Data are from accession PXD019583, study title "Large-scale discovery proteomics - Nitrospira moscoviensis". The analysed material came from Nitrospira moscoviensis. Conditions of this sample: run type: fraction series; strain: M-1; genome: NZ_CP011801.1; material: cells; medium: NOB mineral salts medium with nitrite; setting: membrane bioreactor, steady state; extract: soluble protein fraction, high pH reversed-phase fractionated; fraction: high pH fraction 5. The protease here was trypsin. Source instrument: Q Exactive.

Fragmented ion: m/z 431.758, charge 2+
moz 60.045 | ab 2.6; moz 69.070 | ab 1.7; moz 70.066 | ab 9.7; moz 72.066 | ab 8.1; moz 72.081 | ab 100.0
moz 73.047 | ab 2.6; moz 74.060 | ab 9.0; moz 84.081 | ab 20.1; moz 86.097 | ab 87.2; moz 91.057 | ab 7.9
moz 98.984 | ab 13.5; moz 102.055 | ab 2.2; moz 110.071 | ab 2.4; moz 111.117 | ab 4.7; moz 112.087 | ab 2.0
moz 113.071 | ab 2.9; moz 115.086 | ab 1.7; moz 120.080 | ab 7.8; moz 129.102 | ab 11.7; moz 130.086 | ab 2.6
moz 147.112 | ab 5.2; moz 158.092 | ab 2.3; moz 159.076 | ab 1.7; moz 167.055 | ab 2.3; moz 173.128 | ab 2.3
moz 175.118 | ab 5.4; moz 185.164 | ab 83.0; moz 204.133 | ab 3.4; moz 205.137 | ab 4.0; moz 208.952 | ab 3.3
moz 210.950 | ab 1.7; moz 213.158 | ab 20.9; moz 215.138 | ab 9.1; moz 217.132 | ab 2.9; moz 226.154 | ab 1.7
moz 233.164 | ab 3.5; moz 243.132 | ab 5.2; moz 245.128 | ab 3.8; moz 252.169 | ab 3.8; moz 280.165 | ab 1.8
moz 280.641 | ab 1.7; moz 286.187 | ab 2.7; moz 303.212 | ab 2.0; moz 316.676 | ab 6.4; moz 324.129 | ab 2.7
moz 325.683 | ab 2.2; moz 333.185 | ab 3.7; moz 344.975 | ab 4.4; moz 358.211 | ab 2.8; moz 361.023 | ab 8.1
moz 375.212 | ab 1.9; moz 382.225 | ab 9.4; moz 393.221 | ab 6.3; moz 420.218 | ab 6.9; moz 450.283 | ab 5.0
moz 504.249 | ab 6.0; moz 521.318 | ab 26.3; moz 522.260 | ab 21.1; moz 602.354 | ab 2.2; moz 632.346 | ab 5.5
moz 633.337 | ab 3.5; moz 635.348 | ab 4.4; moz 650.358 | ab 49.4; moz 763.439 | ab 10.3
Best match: VLEAFRK, 0.99
Mods: none | Elemental formula: C40H67N11O10 | Share of listed intensity explained: 73% | Bond coverage: 6 of 6 | Protein match: DNA-directed RNA polymerase subunit beta' (rpoC, A0A0K2G9J9) | Protein positions: 224-230 | Taxon: Nitrospira moscoviensis
Fragment matches: 72.081 immonium V, 84.081 immonium K-NH3, 86.097 immonium L/I, 102.055 immonium E, 112.087 immonium R-NH3, 120.080 immonium F, 129.102 y1-H2O, 130.086 y1-NH3, 147.112 y1, 185.164 a2, 213.158 b2, 215.138 LE-CO internal, 243.132 LE internal, 286.187 y2-NH3, 303.212 y2, 316.676 y5-H2O^2, 325.683 y5^2, 375.212 AFR internal, 382.225 y6^2, 450.283 y3, 521.318 y4, 632.346 y5-H2O, 633.337 y5-NH3, 650.358 y5, 763.439 y6